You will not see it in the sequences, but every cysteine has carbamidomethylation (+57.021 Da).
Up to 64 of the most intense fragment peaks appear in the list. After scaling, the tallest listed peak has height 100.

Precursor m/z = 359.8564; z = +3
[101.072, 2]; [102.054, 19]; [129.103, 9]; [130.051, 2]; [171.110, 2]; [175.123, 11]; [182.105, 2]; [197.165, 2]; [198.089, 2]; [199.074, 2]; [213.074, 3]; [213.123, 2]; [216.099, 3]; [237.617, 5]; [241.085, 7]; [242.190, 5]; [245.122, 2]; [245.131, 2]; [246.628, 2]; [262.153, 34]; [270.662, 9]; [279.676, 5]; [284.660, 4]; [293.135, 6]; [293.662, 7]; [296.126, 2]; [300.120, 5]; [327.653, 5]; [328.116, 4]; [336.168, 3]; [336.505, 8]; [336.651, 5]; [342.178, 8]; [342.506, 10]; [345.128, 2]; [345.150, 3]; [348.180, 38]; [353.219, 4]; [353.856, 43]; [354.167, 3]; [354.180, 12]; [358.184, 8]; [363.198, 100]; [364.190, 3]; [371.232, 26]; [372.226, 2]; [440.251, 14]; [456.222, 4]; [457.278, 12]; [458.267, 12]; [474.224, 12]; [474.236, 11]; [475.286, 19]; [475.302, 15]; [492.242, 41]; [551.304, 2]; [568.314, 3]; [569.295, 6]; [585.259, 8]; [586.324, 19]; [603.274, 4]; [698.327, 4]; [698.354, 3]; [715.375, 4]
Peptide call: KLESQETSR, probability 0.99
Modifications: none; Formula: C43H76N14O18; Calculated monoisotopic mass: 1076.5462 Da; Explained intensity: 65%; Bonds covered: 7 of 8; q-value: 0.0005; Neutral mass: 1076.547 Da
Assignments:
175.123 → y1
262.153 → y2
363.198 → y3
182.105 → y3²⁺
492.242 → y4
246.628 → y4²⁺
354.167 → y6²⁺
242.190 → b2
371.232 → b3
458.267 → b4
586.324 → b5
293.662 → b5²⁺
715.375 → b6
358.184 → b6²⁺
245.122 → y2-NH3
474.236 → y4-H2O
237.617 → y4-H2O²⁺
603.274 → y5-NH3
353.219 → b3-H2O
440.251 → b4-H2O
568.314 → b5-H2O
569.295 → b5-NH3
284.660 → b5-H2O²⁺
698.327 → b6-NH3
353.856 → parent-H2O³⁺
354.180 → parent-NH3³⁺
198.089 → int SQ-H2O
216.099 → int SQ
101.072 → imm. Q
102.054 → imm. E

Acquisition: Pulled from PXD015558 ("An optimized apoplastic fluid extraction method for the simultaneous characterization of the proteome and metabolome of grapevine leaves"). The sample analysed here came from Vitis vinifera. The sample: material: leaf apoplastic fluid; extract: apoplastic proteins, methanol/ammonium acetate precipitated, in-gel trypsin digest. Enzyme: trypsin. MS instrument: TripleTOF 6600.